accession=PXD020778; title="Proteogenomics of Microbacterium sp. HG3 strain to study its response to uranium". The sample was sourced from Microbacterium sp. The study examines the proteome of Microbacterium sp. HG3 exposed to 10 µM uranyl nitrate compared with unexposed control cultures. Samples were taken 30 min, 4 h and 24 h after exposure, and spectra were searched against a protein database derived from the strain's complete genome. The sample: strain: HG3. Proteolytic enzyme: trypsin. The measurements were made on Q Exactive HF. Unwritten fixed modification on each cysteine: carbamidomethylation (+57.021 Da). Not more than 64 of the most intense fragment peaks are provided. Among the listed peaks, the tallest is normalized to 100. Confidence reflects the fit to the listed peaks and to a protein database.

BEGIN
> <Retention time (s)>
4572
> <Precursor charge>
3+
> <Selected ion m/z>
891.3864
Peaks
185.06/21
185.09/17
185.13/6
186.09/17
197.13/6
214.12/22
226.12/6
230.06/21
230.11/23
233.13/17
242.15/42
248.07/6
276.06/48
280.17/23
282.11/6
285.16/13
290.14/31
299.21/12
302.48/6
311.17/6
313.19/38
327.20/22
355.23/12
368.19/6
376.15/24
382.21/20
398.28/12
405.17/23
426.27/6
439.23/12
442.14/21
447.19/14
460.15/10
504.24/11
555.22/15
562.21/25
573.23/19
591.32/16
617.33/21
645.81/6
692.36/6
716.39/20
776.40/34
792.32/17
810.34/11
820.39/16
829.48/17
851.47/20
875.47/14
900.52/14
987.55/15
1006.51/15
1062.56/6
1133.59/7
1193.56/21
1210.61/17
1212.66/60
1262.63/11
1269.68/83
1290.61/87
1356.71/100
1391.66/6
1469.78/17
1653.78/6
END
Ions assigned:
m/z 591.32: y5
m/z 820.39: y8
m/z 1193.56: y11
m/z 1290.61: y12
m/z 645.81: y12^2
m/z 1391.66: y13
m/z 1653.78: y15
m/z 276.06: b2
m/z 460.15: b4
m/z 573.23: b5
m/z 442.14: b4-H2O
m/z 555.22: b5-H2O
m/z 248.07: a2
m/z 376.15: internal PYD
m/z 447.19: internal PYDA
m/z 562.21: internal PYDAD
Peptide: CDPSLPYDADFTPPFEGGDNKSSR (probable)
Mass error: -4.6 ppm
Matched intensity: 26%
Cleavages seen: 9 of 23
Source protein: Valine--tRNA ligase (valS, A0A4Y4B7A4)
Location: 113-136
Observed mass: 2671.137 Da